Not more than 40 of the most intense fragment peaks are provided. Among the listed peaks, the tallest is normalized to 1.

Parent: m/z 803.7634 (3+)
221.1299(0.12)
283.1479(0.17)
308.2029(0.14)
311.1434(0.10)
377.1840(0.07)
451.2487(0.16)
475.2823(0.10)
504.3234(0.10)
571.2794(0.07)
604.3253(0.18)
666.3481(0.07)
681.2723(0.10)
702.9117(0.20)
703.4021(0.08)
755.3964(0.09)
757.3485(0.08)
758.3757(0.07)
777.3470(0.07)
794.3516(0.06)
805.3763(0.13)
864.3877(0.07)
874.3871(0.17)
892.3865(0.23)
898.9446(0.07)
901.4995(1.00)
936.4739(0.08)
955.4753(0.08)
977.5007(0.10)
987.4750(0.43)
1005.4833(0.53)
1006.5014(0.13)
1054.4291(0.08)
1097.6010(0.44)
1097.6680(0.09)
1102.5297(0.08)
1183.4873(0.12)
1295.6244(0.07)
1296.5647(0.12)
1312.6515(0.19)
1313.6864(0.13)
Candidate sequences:
1. TFQYQHSLPPLPVPSLEGSLAK (fairly high, 90%)
Molecular formula: C112H173N27O32
Monoisotopic mass: 2408.2740 Da
Error: -2.3 ppm
Bonds covered: 9 of 21
Observed mass: 2408.268 Da
Order not fixed by the main ion series: T1-Q3, Y4-H6, P10-L11, P12-V13, P14-L16, G18-K22
Explained peaks: {"221.1299": "a2", "377.1840": "b3", "451.2487": "y9(2+)", "475.2823": "y5", "604.3253": "y6", "702.9117": "y14(2+)", "805.3763": "b6", "874.3871": "b7-18", "892.3865": "b7", "901.4995": "y9", "987.4750": "b8-18", "1005.4833": "b8", "1097.6010": "y11", "1102.5297": "b9", "1295.6244": "b11-17", "1312.6515": "b11"}

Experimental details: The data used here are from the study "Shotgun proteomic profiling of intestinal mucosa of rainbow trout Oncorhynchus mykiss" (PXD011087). The material is from Oncorhynchus mykiss. Recorded for this sample: material: posterior intestinal mucosa; treatment: Yersinia ruckeri biotype 2 (A7959-11) bath exposure; time: 3 days post exposure; extract: FASP tryptic digest. Peptides were generated by digestion with trypsin. Spectra were acquired on TripleTOF 5600.